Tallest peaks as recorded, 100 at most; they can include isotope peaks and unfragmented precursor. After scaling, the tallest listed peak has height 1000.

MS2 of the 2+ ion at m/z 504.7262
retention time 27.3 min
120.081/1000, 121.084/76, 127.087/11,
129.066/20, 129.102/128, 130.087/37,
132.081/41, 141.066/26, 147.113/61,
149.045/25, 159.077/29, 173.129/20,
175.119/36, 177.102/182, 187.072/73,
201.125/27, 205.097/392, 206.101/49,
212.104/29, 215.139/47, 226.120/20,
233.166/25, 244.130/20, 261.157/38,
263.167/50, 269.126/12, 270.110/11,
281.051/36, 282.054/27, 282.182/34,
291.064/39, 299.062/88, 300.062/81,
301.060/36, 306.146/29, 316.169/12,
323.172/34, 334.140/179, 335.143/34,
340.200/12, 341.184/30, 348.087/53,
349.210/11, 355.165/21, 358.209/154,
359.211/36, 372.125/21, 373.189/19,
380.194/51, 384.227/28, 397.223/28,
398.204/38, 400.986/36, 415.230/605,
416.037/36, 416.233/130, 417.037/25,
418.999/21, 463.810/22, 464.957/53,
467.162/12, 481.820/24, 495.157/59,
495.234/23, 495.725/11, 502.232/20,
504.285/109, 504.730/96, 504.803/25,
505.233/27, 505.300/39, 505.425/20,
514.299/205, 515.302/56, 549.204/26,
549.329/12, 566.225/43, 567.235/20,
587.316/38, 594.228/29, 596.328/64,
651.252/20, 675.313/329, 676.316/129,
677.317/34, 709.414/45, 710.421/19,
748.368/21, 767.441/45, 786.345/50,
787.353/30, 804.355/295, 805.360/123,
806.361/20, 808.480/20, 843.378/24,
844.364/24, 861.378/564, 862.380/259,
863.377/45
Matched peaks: 147.113 (y1), 675.313 (y6), 804.355 (y7), 861.378 (y8), 205.097 (b2), 334.140 (b3), 129.102 (y1-H2O), 130.087 (y1-NH3), 244.130 (y2-H2O), 341.184 (y3-H2O), 398.204 (y4-H2O), 786.345 (y7-H2O), 177.102 (a2), 306.146 (a3), 495.725 (p-H2O++), 504.730 (p++), 159.077 (internal GE-CO), 187.072 (internal GE), 270.110 (internal GPN[+0.9840]), 120.081 (imm F), 121.084 (imm F 13C), 206.101 (b2 13C), 335.143 (b3 13C), 505.233 (p++ 13C), 676.316 (y6 13C), 677.317 (y6 13C2), 787.353 (y7-H2O 13C), 805.360 (y7 13C), 806.361 (y7 13C2), 862.380 (y8 13C), 863.377 (y8 13C2)
Candidate: FGEC[+57.0215]VGPN[+0.9840]K (95%)
Modified residues: carbamidomethylation on C4 and deamidation on N8; Formula: C43H65N11O15S; Monoisotopic mass: 1007.4382 Da; Precursor error: -0.4 ppm; Explained intensity: 58%; From protein: Epidermal growth factor-like protein 6 (EGFL6, Q8IUX8); Protein positions: 71-79; Organism: Homo sapiens; Neutral mass: 1007.438 Da; Order not shown by the fragments: C4-N8

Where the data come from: Material from Homo sapiens was analysed. The enzyme used for digestion was trypsin. Fragmented by HCD.